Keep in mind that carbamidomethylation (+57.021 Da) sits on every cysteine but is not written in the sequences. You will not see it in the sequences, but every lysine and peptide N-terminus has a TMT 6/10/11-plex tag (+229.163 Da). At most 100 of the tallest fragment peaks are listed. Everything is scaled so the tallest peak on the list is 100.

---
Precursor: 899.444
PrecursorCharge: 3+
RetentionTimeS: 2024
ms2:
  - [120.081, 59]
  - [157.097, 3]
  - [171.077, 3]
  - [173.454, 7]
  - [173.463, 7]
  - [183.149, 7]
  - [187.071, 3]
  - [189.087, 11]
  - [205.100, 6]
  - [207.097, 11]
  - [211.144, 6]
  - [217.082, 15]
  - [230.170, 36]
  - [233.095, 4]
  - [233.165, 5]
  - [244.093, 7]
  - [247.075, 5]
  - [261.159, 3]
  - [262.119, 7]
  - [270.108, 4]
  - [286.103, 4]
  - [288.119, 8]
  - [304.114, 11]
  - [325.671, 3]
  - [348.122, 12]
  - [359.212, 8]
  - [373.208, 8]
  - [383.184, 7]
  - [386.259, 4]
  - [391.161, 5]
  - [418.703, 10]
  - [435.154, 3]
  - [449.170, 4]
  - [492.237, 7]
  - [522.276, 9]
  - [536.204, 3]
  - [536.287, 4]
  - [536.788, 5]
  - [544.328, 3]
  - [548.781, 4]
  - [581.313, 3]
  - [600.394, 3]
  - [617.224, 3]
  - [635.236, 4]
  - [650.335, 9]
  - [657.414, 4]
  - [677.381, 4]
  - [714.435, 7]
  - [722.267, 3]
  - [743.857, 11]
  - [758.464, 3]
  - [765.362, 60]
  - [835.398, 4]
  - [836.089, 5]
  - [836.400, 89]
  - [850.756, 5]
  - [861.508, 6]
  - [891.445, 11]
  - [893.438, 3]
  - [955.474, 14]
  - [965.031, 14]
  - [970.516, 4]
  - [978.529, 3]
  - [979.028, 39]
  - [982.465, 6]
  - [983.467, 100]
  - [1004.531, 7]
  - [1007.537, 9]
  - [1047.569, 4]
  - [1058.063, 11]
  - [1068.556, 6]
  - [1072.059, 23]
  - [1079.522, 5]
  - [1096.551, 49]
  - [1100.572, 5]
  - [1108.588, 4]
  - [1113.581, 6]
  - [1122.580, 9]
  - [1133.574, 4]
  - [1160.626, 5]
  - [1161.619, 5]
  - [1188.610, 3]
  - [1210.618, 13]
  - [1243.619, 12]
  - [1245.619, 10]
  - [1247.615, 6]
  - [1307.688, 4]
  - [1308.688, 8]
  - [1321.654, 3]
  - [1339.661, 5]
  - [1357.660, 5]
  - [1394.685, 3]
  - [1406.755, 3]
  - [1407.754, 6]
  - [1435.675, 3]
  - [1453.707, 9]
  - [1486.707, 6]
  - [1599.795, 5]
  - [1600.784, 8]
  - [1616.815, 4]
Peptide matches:
  EYQDAFLFNELKGETMDTS	high
Elemental formula: C114[13C]8H184N24[15N]2O40S; Theoretical neutral mass: 2695.3093 Da; Matched intensity: 75%; Bonds covered: 16 of 18; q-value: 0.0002; Protein match: RuvB-like 2 (RUVBL2, Q9Y230); Position in protein: 445-463; Taxon: Homo sapiens; Order not shown by the fragments: M16-D17, T18-S19
Identified fragments:
ion	m/z
b6	983.467
b5	836.400
b4	765.362
immonium F	120.081
b7	1096.551
b12 2+	979.028
whole tag	230.170
b14 2+	1072.059
DT internal	217.082
a6	955.474
y9	1210.618
TMD internal	348.122
b8	1243.619
y2-H2O	189.087
y2	207.097
y3-H2O	304.114
b17 2+	1245.619
b3	650.335
b2	522.276
b15 2+	1122.580
b13 2+	1007.537
y11	1453.707
y12	1600.784
b1	359.212
GET internal	288.119
QD internal	244.093
FN internal	262.119
NELK internal	714.435
TM-CO internal	205.100
b15-H2O 2+	1113.581
b10	1486.707
a7	1068.556
MD internal	247.075
FNE internal	391.161
b7-NH3	1079.522
FL-CO internal	233.165
y10	1339.661
b11	1599.795
b9	1357.660
b12-NH3 2+	970.516
GET-H2O internal	270.108
TMDT internal	449.170
TM internal	233.095
ELKG internal	657.414
FL internal	261.159
y4-H2O	435.154
KGE internal	544.328
DA internal	187.071
y5-H2O	536.204
y10-H2O	1321.654
precursor-H2O 3+	893.438
y7-H2O	722.267
ELK internal	600.394

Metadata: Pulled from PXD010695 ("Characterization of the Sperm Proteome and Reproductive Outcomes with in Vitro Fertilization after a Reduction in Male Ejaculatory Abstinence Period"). The sample originates from Homo sapiens. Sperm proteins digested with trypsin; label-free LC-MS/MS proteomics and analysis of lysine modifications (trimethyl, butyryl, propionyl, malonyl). Sample details: material: sperm from semen; clinical group: normal. Digestion protease: trypsin. Instrument: Orbitrap Fusion, HCD.